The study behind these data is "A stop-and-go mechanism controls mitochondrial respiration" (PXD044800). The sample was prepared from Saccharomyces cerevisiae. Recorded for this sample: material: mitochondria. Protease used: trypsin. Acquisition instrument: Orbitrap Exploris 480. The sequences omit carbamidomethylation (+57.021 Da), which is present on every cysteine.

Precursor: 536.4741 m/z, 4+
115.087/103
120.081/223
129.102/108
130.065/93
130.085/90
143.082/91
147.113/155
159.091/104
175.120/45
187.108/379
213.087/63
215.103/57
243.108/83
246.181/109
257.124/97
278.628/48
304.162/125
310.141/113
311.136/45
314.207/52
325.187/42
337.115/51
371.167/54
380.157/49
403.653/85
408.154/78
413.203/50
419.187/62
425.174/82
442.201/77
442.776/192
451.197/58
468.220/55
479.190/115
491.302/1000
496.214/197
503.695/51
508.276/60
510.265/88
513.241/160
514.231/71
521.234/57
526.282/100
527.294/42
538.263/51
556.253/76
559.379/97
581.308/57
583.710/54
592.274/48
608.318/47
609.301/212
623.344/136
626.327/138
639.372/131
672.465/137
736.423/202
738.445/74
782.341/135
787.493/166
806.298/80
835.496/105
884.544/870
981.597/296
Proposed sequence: DVTTFLNWCAEPEHDER, carrying an aluminium ion in place of three protons (+23.958 Da) at an undetermined site (confidence 0.75); alternatively none of these (confidence 0.25)
Ions assigned:
m/z 187.108: a2
m/z 120.081: immonium F
m/z 304.162: y2
m/z 159.091: immonium W
m/z 403.653: y6²⁺
m/z 806.298: y6
m/z 556.253: y4
m/z 419.187: y3
m/z 215.103: b2
m/z 583.710: y9²⁺
m/z 503.695: y8²⁺
m/z 278.628: y4²⁺
m/z 175.120: y1